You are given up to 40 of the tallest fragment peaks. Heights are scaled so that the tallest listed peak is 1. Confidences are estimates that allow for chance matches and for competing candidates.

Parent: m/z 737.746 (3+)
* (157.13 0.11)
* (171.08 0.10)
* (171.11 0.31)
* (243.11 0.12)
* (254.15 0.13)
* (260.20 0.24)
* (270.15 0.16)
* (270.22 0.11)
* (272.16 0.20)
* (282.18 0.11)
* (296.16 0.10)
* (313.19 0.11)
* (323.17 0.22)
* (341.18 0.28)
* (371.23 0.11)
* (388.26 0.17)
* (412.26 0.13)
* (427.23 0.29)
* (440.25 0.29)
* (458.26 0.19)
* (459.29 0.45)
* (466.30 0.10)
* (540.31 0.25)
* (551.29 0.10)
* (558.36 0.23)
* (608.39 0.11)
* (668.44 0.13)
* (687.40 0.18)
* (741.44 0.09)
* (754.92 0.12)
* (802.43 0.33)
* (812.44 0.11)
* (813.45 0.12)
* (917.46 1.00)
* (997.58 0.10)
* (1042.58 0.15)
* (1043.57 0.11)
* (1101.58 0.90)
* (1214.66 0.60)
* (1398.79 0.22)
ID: GLTSVINQK[Propionyl]LK[Propionyl]DDEVAQLK
ID confidence: high
Formula: C97H167N25O33
Intensity explained: 82%
Cleavages seen: 13 of 18
Source protein: L-lactate dehydrogenase B chain (LDHB, P07195)
Protein positions: 300-318
Measured neutral mass: 2210.216 Da
Residues the ladder does not order: G1-L2, S4-V5, I6-Q8, L18-K19
Explained peaks:
* (157.13 0.11) <?>
* (171.08 0.10) <?>
* (171.11 0.31) <b2>
* (243.11 0.12) <int. NQ>
* (254.15 0.13) <b3-18>
* (260.20 0.24) <y2>
* (270.15 0.16) <?>
* (270.22 0.11) <?>
* (272.16 0.20) <b3>
* (282.18 0.11) <?>
* (296.16 0.10) <?>
* (313.19 0.11) <int. QK[Propionyl]>
* (323.17 0.22) <?>
* (341.18 0.28) <b4-18>
* (371.23 0.11) <y3-17>
* (388.26 0.17) <y3>
* (412.26 0.13) <int. VAQL>
* (427.23 0.29) <int. NQK[Propionyl]>
* (440.25 0.29) <b5-18>
* (458.26 0.19) <b5>
* (459.29 0.45) <y4>
* (466.30 0.10) <?>
* (540.31 0.25) <int. INQK[Propionyl]>
* (551.29 0.10) <y9^2+>
* (558.36 0.23) <y5>
* (608.39 0.11) <?>
* (668.44 0.13) <?>
* (687.40 0.18) <y6>
* (741.44 0.09) <?>
* (754.92 0.12) <y12-18^2+>
* (802.43 0.33) <y7>
* (812.44 0.11) <y13-17^2+>
* (813.45 0.12) <b8>
* (917.46 1.00) <y8>
* (997.58 0.10) <b9>
* (1042.58 0.15) <?>
* (1043.57 0.11) <?>
* (1101.58 0.90) <y9>
* (1214.66 0.60) <y10>
* (1398.79 0.22) <y11>

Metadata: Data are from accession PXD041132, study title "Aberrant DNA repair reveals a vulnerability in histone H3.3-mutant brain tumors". The sample originates from Homo sapiens. Experimental condition: strain: U2OS; material: cells (histone gel bands from total extract). The proteins were cleaved with trypsin. Mass spectrometer: Q Exactive HF. Fragmentation method: HCD.